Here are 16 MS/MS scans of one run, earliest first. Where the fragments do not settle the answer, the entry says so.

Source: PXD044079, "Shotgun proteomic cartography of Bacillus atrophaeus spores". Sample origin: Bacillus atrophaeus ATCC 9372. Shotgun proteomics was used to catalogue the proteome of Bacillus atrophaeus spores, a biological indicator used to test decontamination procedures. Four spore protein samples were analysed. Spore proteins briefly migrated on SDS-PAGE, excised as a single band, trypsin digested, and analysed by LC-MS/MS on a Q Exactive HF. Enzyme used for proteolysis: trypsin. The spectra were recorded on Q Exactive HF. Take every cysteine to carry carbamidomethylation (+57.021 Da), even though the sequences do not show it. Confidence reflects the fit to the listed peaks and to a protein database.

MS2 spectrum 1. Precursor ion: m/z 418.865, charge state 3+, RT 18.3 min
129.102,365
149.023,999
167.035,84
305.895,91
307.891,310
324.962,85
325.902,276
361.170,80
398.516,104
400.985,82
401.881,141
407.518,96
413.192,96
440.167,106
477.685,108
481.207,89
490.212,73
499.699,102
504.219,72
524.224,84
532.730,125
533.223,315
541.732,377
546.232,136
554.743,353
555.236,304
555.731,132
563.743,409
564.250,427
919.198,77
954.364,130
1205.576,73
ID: KFEEQGIHTK and a calcium ion in place of two protons (+37.947 Da), position not fixed by the fragments, weak, 40%
Peak identities:
129.10  y1-H2O+
413.19  parent-NH3+++
481.21  y8-H2O++
490.21  y8++
504.22  b8++
546.23  b9-NH3++
554.74  b9++
555.24  y9-NH3++
563.74  y9++
564.25  y9++ iso1

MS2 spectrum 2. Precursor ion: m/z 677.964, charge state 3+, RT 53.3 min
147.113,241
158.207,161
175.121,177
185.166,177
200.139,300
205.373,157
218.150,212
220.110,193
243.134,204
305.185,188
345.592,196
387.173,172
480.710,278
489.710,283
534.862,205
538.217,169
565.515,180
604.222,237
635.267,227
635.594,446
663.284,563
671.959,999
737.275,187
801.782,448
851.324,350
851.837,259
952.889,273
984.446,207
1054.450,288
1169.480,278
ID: YRDNNYLDDEHEVIAK + a potassium ion in place of a proton (+37.956 Da) (site open), strong, 90%
Protein: Spore coat protein E (BATR1942_06320, A0ABM5LWF3) | Residues: 91-106 | Species: Bacillus atrophaeus
Peak identities:
147.11  y1+
200.14  y2-H2O+
218.15  y2+
480.71  y8-H2O++
489.71  y8++
538.22  y9-H2O++
663.28  b5+
671.96  parent-H2O+++
737.28  b11++
801.78  b12++
851.32  b13++
1054.45  b8+
1169.48  b9+

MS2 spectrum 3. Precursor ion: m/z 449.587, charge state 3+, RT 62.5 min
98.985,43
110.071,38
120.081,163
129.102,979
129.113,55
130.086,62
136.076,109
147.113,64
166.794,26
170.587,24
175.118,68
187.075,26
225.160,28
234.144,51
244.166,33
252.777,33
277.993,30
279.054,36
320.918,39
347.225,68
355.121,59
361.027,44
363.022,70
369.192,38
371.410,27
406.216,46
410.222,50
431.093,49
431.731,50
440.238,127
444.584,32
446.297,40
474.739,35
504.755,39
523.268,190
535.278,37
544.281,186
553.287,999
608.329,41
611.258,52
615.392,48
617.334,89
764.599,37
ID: unassigned

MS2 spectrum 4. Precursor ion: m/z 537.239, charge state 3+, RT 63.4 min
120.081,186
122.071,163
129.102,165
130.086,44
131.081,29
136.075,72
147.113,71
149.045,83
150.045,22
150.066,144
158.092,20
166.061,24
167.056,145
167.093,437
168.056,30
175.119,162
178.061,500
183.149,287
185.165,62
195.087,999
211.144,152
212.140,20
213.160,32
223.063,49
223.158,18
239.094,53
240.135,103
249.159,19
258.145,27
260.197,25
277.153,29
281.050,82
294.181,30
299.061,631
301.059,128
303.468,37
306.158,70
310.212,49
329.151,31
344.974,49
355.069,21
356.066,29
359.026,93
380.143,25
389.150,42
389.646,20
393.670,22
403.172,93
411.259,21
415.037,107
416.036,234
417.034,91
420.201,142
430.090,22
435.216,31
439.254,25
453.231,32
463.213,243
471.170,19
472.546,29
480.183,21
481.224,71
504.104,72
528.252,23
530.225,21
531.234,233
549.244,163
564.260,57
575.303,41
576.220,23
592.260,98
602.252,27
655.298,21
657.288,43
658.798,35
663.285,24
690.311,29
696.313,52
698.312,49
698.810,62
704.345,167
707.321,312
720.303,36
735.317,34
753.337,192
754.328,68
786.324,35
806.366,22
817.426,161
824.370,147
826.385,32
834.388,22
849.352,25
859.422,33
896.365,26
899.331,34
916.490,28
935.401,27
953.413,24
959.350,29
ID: GHPIVEEAGFENMR with an aluminium ion in place of three protons (+23.958 Da); the site is not settled, strong, 90%
Protein: NAD-disulfide oxidoreductase (BATR1942_13880, A0ABM5M0M1) | Residues: 268-281 | Species: Bacillus atrophaeus
Peak identities:
120.08  immonium F
158.09  y1-NH3+
167.09  a2+
175.12  y1+
195.09  b2+
306.16  y2+
310.21  internal PIV
329.15  b6++
393.67  b7++
403.17  y3-NH3+
420.20  y3+
463.21  internal PIVE(+23.96)
472.55  y12+++
531.23  b10++
549.24  y4+
657.29  b6+
696.31  y5+
735.32  y6-H2O+
753.34  y6+
806.37  y7-H2O+
824.37  y7+
935.40  y8-H2O+
953.41  y8+

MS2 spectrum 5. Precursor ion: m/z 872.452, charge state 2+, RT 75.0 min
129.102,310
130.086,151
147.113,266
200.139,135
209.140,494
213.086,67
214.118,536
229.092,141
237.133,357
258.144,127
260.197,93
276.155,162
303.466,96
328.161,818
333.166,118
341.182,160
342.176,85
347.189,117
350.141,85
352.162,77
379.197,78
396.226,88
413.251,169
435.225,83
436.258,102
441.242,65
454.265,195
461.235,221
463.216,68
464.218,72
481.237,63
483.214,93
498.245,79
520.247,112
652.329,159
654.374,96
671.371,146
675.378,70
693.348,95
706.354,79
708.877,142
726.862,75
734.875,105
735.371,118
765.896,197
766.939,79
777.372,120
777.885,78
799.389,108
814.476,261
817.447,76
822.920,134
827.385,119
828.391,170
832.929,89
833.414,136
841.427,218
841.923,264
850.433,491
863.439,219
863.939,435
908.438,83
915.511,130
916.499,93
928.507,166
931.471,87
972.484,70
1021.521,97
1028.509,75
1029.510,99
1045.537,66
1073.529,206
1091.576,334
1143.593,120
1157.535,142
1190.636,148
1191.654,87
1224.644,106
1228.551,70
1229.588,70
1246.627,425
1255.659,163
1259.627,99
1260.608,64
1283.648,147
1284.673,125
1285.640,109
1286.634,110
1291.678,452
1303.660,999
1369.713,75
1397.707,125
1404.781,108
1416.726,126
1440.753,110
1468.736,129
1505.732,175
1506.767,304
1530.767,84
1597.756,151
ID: no confident match

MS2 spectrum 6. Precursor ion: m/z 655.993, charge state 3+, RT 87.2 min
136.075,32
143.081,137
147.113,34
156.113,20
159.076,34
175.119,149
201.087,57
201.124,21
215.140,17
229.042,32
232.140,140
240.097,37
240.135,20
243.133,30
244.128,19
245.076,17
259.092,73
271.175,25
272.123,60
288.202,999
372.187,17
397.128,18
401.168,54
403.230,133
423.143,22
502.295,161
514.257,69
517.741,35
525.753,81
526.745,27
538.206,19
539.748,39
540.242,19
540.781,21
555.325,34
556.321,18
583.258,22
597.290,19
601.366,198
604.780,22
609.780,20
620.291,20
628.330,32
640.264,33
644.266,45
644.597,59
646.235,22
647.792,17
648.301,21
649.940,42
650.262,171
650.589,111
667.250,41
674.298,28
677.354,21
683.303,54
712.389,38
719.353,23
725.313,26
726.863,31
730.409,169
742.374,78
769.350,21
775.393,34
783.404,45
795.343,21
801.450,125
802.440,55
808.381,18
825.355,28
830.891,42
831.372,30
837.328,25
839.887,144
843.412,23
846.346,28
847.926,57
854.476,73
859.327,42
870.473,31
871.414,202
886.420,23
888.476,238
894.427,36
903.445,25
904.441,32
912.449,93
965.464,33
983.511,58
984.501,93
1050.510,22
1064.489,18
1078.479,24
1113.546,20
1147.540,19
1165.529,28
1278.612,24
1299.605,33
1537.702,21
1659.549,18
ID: unidentified

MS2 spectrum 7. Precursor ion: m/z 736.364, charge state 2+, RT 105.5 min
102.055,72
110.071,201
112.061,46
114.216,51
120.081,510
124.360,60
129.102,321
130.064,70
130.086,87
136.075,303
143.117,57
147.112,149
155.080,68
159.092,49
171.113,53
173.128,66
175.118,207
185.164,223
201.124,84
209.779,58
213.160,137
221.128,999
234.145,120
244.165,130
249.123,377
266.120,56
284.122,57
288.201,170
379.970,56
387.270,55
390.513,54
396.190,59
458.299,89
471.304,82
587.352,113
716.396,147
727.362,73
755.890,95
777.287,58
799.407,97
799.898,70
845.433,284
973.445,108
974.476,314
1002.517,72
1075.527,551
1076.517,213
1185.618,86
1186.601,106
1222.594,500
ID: TFFTEEEEAVLR as its M+1 isotope, very strong, 99%
Share of listed intensity explained: 60% | Protein: Mini-ribonuclease 3 (mrnC, A0ABN3ZG10) | Residues: 69-80 | Species: Bacillus atrophaeus
Peak identities:
102.06  immonium E
120.08  immonium F
143.12  internal AV-CO
171.11  internal AV
175.12  y1+
185.16  internal VL-CO
213.16  internal VL
221.13  a2+
249.12  b2+
288.20  y2+
387.27  y3+
396.19  b3+
587.35  y5+
716.40  y6+
845.43  y7+
974.48  y8+
1075.53  y9+
1222.59  y10+

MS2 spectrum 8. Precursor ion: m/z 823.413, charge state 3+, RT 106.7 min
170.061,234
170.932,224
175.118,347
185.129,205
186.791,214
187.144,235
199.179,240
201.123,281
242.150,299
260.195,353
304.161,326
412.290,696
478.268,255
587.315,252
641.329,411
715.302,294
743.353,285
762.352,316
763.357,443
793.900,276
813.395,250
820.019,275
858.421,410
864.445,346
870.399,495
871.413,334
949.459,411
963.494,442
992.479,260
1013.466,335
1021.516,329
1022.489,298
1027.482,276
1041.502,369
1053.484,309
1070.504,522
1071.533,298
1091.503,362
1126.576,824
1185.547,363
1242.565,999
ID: KLGIPMNETAAVGDSLNDYSMLK as its M+1 isotope, strong, 90%
Share of listed intensity explained: 38% | Protein: Phosphatase (BATR1942_16075, A0ABM5M1W1) | Residues: 224-246 | Species: Bacillus atrophaeus
Peak identities:
242.15  internal AAV
260.20  y2+
412.29  b4+
478.27  y4+
641.33  y5+
870.40  y7+
1053.48  y9-NH3+
1070.50  y9+
1126.58  b11+
1185.55  y10+
1242.57  y11+

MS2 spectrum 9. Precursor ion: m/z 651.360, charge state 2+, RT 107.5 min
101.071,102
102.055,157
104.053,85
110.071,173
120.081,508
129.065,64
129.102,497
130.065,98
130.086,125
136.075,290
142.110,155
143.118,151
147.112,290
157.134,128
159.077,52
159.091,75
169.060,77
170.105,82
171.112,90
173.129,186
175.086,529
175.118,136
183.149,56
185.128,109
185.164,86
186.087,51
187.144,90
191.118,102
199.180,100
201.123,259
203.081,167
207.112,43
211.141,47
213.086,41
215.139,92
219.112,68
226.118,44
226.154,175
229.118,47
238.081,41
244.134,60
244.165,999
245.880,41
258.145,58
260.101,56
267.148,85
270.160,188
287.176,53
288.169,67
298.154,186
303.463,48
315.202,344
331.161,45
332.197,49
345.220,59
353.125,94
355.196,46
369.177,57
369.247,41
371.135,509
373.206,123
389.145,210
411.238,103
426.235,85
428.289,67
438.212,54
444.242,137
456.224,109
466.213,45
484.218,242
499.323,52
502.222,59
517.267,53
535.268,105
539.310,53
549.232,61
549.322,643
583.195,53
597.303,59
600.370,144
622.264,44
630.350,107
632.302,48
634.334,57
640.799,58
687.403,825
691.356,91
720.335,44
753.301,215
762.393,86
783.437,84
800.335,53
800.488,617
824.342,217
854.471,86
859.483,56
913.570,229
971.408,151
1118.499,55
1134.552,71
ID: EGW(+15.99)LISTALAPK, moderate, 75%
Peak identities:
102.06  a1+
129.10  y1-H2O+
130.09  y1-NH3+
147.11  y1+
157.13  internal AL-CO
159.08  a2+
159.09  immonium W
169.06  b2-H2O+
173.13  internal IS-CO
185.13  internal AL
201.12  internal IS
226.15  y2-H2O+
244.17  y2+
260.10  internal GW(+15.99)
315.20  y3+
371.14  b3-H2O+
373.21  internal ISTA
389.15  b3+
428.29  y4+
484.22  b4-H2O+
499.32  y5+
549.32  y10-H2O++
597.30  b5-H2O+
600.37  y6+
687.40  y7+
800.49  y8+
913.57  y9+

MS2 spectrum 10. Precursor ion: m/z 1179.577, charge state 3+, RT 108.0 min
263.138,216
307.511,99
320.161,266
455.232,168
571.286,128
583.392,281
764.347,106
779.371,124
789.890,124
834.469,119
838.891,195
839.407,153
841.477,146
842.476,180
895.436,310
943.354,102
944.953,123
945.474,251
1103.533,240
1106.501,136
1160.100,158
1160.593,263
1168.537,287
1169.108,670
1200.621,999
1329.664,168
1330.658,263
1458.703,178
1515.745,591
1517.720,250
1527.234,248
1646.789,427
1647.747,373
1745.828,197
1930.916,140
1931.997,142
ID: VYGYTNEIDGKEHVALVMGEEPFDEEPVLVR as its M+2 isotope, strong, 85%
Share of listed intensity explained: 56% | Protein: Riboflavin biosynthesis protein RibBA (ribBA, A0ABM5LY42) | Residues: 221-251 | Species: Bacillus atrophaeus
Peak identities:
263.14  b2+
320.16  b3+
583.39  y5+
838.89  b15++
841.48  y7+
842.48  y7+ iso1
895.44  b16++
1103.53  b20++
1200.62  y10+
1329.66  y11+
1330.66  y11+ iso1
1458.70  y12+
1515.75  y13+
1517.72  y27-H2O++
1646.79  y14+
1745.83  y15+

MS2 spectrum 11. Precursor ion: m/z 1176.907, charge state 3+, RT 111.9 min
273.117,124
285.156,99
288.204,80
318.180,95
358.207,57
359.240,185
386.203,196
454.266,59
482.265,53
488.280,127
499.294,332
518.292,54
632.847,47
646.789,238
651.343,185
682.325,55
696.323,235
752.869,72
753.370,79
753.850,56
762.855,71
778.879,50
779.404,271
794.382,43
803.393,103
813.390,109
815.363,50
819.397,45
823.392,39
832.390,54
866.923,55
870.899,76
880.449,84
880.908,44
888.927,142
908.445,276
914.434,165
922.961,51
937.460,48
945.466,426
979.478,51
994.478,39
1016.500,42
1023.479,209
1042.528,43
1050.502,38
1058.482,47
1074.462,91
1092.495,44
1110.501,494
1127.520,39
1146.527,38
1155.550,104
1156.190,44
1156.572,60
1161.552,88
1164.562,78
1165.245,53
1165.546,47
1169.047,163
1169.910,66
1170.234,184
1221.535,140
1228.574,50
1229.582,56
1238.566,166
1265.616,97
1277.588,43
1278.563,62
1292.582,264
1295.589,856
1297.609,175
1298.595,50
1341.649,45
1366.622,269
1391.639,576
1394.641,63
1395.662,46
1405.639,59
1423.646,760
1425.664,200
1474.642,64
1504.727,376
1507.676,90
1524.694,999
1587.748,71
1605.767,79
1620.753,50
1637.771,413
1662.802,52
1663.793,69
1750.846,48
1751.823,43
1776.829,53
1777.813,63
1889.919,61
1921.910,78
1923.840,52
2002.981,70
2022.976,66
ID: YGIEQSHVCFAVITGNLITGAGQSDEGAYEAIR as its M+2 isotope, very strong, 99%
Share of listed intensity explained: 77% | Protein: Uncharacterized protein (BATR1942_03655, A0ABM5LV06) | Residues: 535-567 | Species: Bacillus atrophaeus
Peak identities:
273.12  internal TGN
285.16  internal GNL
288.20  y2+
318.18  internal FAV
359.24  y3+
386.20  internal ITGN
488.28  y4+
646.79  b11++
651.34  y5+
696.32  b12++
752.87  b13++
753.37  b13++ iso1
753.85  y15-H2O++
762.86  y15++
779.40  y7+
794.38  b14-H2O++
803.39  b14++
815.36  b7+
819.40  y16++
823.39  b15-NH3++
866.92  y17-H2O++
888.93  b16++
908.45  y8+
914.43  b8+
945.47  b17++
1023.48  y9+
1074.46  b9+
1092.50  y10-H2O+
1110.50  y10+
1170.23  parent-H2O+++
1221.54  b10+
1238.57  y11+
1277.59  y12-H2O+
1278.56  y12-NH3+
1292.58  b11+
1295.59  y12+
1366.62  y13+
1391.64  b12+
1394.64  b27-NH3++
1405.64  y14-H2O+
1423.65  y14+
1504.73  b13+
1507.68  y15-NH3+
1524.69  y15+
1587.75  b14-H2O+
1605.77  b14+
1620.75  y16-NH3+
1637.77  y16+
1662.80  b15+
1663.79  b15+ iso1
1750.85  y17+
1776.83  b16+
1889.92  b17+
1921.91  y19+
2002.98  b18+
2022.98  y20+

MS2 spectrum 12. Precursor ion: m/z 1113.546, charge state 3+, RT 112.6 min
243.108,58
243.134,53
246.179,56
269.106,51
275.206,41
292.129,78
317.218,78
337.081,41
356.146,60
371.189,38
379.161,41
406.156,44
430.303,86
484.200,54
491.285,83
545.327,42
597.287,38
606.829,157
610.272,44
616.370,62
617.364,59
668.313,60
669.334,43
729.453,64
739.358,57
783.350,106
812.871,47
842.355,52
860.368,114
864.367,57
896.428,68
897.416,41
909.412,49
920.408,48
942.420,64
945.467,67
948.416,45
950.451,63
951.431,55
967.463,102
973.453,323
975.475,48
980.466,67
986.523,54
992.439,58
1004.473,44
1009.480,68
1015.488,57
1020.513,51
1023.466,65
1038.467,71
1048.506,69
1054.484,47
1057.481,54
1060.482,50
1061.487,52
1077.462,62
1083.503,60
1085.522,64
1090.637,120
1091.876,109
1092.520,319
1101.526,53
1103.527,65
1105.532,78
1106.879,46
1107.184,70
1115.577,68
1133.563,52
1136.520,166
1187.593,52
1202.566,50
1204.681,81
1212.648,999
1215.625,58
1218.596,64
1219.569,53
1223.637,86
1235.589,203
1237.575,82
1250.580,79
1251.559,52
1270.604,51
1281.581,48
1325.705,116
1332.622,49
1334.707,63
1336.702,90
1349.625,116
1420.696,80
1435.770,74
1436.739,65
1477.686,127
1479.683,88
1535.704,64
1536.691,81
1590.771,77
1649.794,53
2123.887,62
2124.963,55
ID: MHGLGNSYIYVNQFEEQLPEEQLADIAVK as its M+3 isotope, moderate, 75% / MHGLGNSYIYVNQFEEQ(+0.98)LPEEQLADIAVK as its M+2 isotope, very weak, 20%
Protein: Diaminopimelate epimerase (dapF, A0ABM5M0M9) | Residues: 9-37 | Species: Bacillus atrophaeus
Peak identities under the best match:
246.18  y2+
269.11  b2+
317.22  y3+
356.15  internal PEE
371.19  internal EQL
430.30  y4+
484.20  internal PEEQ
545.33  y5+
597.29  internal PEEQL
606.83  y11++
610.27  b6+
616.37  y6+
729.45  y7+
739.36  b13++
812.87  b14++
842.36  b8-H2O+
860.37  b8+
973.45  b9+
1106.88  parent-NH3+++
1115.58  y10+
1136.52  b10+
1212.65  y11+
1235.59  b11+
1332.62  b12-NH3+
1349.63  b12+
1420.70  y24++
1435.77  y13-H2O+
1436.74  y13-NH3+
1477.69  b13+

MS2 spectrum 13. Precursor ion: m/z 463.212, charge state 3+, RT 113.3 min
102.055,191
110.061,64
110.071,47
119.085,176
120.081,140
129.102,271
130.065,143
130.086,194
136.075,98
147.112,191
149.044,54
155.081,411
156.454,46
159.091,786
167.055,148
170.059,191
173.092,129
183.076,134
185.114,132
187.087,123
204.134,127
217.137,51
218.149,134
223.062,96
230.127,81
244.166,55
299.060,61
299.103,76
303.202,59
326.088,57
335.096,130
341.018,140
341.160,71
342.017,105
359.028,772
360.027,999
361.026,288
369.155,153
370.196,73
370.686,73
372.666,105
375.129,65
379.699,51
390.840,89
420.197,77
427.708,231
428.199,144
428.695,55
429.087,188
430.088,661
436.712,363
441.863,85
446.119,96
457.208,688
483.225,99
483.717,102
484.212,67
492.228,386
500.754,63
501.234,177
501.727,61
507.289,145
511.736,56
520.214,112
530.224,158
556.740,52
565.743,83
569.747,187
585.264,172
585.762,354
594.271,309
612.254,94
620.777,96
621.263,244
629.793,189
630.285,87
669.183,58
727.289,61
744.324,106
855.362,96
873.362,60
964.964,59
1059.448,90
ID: EAWEDVIGFVGK plus a calcium ion in place of two protons (+37.947 Da), site not determined, strong, 90%
Protein: Probable cytosol aminopeptidase (pepA, A0ABN3ZFQ5) | Residues: 250-261 | Species: Bacillus atrophaeus
Peak identities:
102.06  a1+
120.08  immonium F
129.10  y1-H2O+
130.09  y1-NH3+
147.11  y1+
159.09  immonium W
173.09  a2+
183.08  b2-H2O+
204.13  y2+
303.20  y3+
369.16  b3-H2O+
420.20  y11+++
427.71  y8-H2O++
428.20  y8-NH3++
436.71  y8++
457.21  parent-H2O+++
492.23  y9-H2O++
501.23  y9++
507.29  y5+
585.26  y10-H2O++
585.76  y10-NH3++
594.27  y10++
629.79  y11++
669.18  b5+

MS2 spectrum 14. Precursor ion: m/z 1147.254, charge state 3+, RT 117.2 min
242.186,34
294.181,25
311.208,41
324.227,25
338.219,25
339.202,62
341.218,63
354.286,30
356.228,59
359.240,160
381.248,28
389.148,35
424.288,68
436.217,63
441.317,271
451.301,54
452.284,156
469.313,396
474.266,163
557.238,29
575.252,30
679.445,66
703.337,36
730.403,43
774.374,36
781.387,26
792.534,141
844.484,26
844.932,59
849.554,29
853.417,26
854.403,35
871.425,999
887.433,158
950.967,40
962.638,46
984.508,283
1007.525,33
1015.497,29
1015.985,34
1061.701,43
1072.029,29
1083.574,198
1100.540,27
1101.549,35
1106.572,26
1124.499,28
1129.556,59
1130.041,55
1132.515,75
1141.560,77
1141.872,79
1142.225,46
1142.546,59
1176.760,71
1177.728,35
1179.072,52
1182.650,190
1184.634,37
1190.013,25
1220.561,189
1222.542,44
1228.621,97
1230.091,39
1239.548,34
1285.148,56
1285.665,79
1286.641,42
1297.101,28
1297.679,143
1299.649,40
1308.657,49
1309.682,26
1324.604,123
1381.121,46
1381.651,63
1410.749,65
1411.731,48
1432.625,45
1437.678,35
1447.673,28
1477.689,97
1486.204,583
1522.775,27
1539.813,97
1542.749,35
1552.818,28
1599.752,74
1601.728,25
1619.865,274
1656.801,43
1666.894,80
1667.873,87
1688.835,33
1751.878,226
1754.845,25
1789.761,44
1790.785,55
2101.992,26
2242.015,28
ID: KLNIPIIGIVDTNCDPDEIDVVIPANDDAIR and a sodium ion in place of a proton (+21.982 Da), position not fixed by the fragments, strong, 90%
Protein: Small ribosomal subunit protein uS2 (rpsB, A0ABM5LWD6) | Residues: 178-208 | Species: Bacillus atrophaeus
Peak identities:
242.19  b2+
324.23  internal IPI
338.22  b3-H2O+
339.20  b3-NH3+
341.22  internal LNI
356.23  b3+
359.24  y3+
381.25  internal PIIG
436.22  y8++
441.32  a4+
451.30  b4-H2O+
452.28  b4-NH3+
469.31  b4+
474.27  y4+
679.45  b6+
703.34  y6+
774.37  y7+
792.53  b7+
844.93  b15++
849.55  b8+
853.42  y8-H2O+
854.40  y8-NH3+
871.43  y8+
950.97  b17++
962.64  b9+
984.51  y9+
1015.50  b18++
1061.70  b10+
1072.03  b19++
1083.57  y10+
1129.56  b20++
1132.52  y20++
1141.56  parent-NH3+++
1179.07  b21++
1182.65  y11+
1190.01  y21++
1228.62  b22++
1239.55  y22++
1285.15  b23++
1297.68  y12+
1324.60  y24++
1410.75  y13+
1437.68  y26++
1477.69  y27-NH3++
1486.20  y27++
1522.78  y14-NH3+
1539.81  y14+
1542.75  y28++
1599.75  y29++
1688.84  b15+
1751.88  y16+

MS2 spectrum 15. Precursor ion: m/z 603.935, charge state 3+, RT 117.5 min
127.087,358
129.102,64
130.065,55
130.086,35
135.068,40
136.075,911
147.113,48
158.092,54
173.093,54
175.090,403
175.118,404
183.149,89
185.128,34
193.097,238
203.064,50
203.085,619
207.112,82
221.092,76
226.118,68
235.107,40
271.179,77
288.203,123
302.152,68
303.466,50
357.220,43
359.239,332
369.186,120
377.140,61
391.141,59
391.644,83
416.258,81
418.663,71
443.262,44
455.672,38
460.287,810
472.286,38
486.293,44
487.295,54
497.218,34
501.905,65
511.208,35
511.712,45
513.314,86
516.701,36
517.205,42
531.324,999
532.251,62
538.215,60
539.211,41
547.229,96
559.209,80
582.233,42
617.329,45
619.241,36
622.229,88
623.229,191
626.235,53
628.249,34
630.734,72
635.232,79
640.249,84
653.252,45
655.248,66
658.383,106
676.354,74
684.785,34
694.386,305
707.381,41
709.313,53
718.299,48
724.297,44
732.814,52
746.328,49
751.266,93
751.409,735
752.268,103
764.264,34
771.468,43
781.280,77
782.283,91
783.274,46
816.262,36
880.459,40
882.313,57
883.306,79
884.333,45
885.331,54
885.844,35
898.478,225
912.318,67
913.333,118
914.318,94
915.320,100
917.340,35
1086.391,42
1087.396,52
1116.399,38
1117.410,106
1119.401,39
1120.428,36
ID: AMVPLSEMFGYATALR, carrying an iron(III) ion in place of three protons (+52.911 Da) at an undetermined site, strong, 90%
Protein: Elongation factor G (fusA, A0ABN3ZF15) | Residues: 643-658 | Species: Bacillus atrophaeus
Peak identities:
136.08  immonium Y
158.09  y1-NH3+
173.09  internal AT
175.09  a2+
175.12  y1+
185.13  internal AL
193.10  internal GY-CO
203.09  b2+
207.11  internal YA-CO
221.09  internal GY
235.11  internal YA
271.18  y2-NH3+
288.20  y2+
302.15  b3+
359.24  y3+
443.26  y4-NH3+
460.29  y4+
513.31  y5-H2O+
531.32  y5+
694.39  y6+
751.41  y7+
781.28  b7+
880.46  y8-H2O+
898.48  y8+
912.32  b8+
1116.40  b10+

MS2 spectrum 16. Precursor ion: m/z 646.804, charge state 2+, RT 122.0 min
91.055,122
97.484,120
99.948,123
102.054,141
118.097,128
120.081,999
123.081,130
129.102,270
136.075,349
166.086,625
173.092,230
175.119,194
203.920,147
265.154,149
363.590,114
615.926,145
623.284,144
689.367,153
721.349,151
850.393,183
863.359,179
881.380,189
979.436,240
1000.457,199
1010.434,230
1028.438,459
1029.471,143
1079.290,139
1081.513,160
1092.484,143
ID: EAIEEVTSFVF with a sodium ion in place of a proton (+21.982 Da) (unlocalised), strong, 90%
Protein: Adenosylmethionine-8-amino-7-oxononanoate aminotransferase (bioA, A0ABM5M0F2) | Residues: 437-447 | Species: Bacillus atrophaeus
Peak identities:
102.05  a1+
120.08  immonium F
166.09  y1+
173.09  a2+
265.15  y2+
850.39  y7+
881.38  b8+
979.44  y8+
1010.43  b9-H2O+